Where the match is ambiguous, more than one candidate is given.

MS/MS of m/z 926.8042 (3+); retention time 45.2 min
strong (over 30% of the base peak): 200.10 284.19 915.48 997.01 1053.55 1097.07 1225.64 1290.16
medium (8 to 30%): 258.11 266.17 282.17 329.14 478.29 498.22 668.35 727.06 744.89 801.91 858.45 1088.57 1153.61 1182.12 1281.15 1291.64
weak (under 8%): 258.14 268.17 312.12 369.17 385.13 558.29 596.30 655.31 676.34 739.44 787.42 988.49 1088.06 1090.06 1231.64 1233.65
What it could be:
1. AQESGLSIYNINPTVAYQVHDRFR, 0.99
Modified residues: none
Calculated mass: 2777.3885 Da
Mass error: +0.8 ppm
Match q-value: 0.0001
Source protein: Outer membrane protein P1 (MXAN_7040, Q1CWS0)
Organism: Myxococcus xanthus
Neutral mass: 2777.391 Da
Residues the ladder does not order: A1-Q2, P13-V15, A16-D21, R22-R24
Interpreted peaks:
ion	m/z
b2+	200.10
internal QE	258.11
internal SGL	258.14
b3-NH3+	312.12
b3+	329.14
y3+	478.29
y9++	596.30
b7-H2O+	655.31
y12++	744.89
y13++	801.91
y14++	858.45
y15++	915.48
y16-NH3++	988.49
y16++	997.01
y17++	1053.55
y18-H2O++	1088.06
y18-H2O++ 13C	1088.57
y18++	1097.07
y19++	1153.61
y20++	1182.12
y21++	1225.64
y22-H2O++	1281.15
y22++	1290.16

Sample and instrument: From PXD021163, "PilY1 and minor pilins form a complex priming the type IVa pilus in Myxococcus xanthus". The sample under study is from Myxococcus xanthus DK 1622. Conditions of this sample: strain: DK1622 derivative. Protease used: trypsin. Acquired on Q Exactive.